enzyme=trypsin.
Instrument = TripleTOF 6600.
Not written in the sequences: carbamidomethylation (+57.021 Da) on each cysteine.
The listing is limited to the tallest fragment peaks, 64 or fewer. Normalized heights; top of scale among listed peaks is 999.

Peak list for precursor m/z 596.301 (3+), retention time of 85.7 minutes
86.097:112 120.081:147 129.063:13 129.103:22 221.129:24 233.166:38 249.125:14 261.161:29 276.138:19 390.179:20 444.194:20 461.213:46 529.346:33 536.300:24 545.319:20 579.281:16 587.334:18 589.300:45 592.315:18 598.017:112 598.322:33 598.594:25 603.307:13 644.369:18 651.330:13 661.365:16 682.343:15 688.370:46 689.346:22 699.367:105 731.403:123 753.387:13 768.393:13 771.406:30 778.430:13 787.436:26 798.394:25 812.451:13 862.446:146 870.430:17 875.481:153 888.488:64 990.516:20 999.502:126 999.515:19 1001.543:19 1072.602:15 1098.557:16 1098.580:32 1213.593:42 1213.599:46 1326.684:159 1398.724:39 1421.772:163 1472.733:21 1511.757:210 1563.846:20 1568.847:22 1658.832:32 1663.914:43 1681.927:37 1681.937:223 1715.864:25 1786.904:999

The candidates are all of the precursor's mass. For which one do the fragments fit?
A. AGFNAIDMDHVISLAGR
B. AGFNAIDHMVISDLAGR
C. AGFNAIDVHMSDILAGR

C - AGFNAIDVHMSDILAGR. b and y ions matched to peaks: 11 for A, 12 for B and 16 for C.

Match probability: 99%
Peaks accounted for: 86.10 -> immonium L/I | 120.08 -> immonium F | 129.06 -> b2 | 276.14 -> b3 | 390.18 -> b4 | 444.19 -> b5-NH3 | 461.21 -> b5 | 529.35 -> y5 | 644.37 -> y6 | 699.37 -> y13^2+ | 731.40 -> y7 | 798.39 -> b16-NH3^2+ | 862.45 -> y8 | 999.50 -> y9 | 1098.58 -> y10 | 1213.60 -> y11 | 1326.68 -> y12 | 1511.76 -> y14 | 1658.83 -> y15 | 1715.86 -> y16